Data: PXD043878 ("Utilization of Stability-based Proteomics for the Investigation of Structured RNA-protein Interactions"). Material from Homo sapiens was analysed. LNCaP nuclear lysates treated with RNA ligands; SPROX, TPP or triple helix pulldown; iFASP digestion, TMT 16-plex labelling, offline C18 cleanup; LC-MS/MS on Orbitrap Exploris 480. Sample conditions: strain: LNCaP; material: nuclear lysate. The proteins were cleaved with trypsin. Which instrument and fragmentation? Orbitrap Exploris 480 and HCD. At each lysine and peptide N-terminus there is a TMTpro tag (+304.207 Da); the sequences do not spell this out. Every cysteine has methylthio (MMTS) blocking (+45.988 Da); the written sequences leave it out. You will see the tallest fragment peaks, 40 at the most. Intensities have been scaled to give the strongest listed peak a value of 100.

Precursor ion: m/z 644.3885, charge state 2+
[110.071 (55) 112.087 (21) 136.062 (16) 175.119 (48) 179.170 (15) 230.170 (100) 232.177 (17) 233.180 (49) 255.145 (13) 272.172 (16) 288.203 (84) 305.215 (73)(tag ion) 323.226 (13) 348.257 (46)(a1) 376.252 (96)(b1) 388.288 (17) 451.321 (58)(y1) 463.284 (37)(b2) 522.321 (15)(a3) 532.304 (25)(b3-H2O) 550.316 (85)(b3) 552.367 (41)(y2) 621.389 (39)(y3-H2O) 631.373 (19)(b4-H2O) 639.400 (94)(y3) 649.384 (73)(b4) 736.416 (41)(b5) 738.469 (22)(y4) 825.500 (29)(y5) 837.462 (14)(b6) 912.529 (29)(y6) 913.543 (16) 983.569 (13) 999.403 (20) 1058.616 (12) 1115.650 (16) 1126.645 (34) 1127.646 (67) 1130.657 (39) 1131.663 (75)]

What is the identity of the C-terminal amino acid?
K = lysine.

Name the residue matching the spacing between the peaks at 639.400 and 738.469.
Here the gap is 99.069, a match for valine (V) with its residue mass of 99.068.

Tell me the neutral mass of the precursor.
First m/z − 1.00728, then × 2: 1286.762 Da.

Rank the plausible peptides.
ASSVSTK (very high, 99%)

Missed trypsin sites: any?
No site was missed.